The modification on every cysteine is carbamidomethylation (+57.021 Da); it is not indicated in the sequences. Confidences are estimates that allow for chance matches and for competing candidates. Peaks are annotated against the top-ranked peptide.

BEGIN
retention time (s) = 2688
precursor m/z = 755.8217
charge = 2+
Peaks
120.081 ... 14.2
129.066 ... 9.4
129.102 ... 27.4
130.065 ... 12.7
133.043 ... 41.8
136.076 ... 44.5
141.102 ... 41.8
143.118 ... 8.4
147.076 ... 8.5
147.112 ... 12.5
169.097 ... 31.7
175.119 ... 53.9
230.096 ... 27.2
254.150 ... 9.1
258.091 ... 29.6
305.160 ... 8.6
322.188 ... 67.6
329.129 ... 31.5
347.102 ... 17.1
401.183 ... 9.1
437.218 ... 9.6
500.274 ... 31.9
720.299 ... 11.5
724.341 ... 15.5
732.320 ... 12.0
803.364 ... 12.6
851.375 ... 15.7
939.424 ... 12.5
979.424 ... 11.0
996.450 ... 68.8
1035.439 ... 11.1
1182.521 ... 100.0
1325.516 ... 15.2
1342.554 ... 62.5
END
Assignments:
mz,ion
1182.521,y10
996.450,y8
322.188,y2
1342.554,y11
133.043,imm. C(cam)
141.102,a2
169.097,b2
329.129,b3
258.091,int PC
230.096,int PC-28
347.102,int CGE
724.341,y5
1325.516,y11-17
120.081,imm. F
939.424,y7
720.299,y12^2
979.424,y8-17
437.218,y3
305.160,y2-17
Match: APCGEGTNTWDRF [0.99]
PTMs: only the fixed ones
Molecular formula: C64H91N19O22S
Theoretical neutral mass: 1509.6307 Da
Mass error: -1.2 ppm
Matched intensity: 69%
Cleavages seen: 8 of 12
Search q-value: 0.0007
Neutral mass: 1509.629 Da
Specificity: one end was not made by the enzyme

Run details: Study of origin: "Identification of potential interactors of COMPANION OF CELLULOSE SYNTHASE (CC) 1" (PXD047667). The analysed material came from Arabidopsis thaliana. Cleaved with trypsin. How were the spectra acquired? On Q Exactive HF, using HCD.